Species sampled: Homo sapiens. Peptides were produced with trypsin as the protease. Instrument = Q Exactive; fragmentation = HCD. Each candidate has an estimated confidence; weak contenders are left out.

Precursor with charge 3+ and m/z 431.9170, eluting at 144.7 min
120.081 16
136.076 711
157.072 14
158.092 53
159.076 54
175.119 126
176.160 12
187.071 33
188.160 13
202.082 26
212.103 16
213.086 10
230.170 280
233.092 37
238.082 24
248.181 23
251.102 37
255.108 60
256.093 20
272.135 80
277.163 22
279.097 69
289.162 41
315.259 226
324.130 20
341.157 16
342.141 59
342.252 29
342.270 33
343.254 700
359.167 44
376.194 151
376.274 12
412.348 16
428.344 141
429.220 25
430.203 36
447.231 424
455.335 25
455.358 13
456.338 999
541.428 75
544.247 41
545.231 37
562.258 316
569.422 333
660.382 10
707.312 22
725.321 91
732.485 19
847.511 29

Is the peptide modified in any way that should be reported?
Yes. To report: a TMT 6/10/11-plex tag on the N-terminus.

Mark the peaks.
b2 at 456.34, imm Y at 136.08, b1 at 343.25, y4 at 447.23, b3 at 569.42, y5 at 562.26, tag ion at 230.17, a1 at 315.26, y3 at 376.19, a2 at 428.34, y1 at 175.12, y6 at 725.32, y2-NH3 at 272.14, a3 at 541.43, YD internal at 279.10, AS internal at 159.08, y1-NH3 at 158.09, y3-NH3 at 359.17, y2 at 289.16, y5-H2O at 544.25, y5-NH3 at 545.23, YD-CO internal at 251.10, y4-NH3 at 430.20, DA internal at 187.07, b5 at 847.51, SN internal at 202.08, y4-H2O at 429.22, y6-H2O at 707.31, b4 at 732.49

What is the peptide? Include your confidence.
[TMT6plex]-LLIYDASNR (0.99)

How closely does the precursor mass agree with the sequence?
The calculated m/z is 431.9170, so the error is 0.0 ppm.

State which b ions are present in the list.
b1, b2, b3, b4 and b5.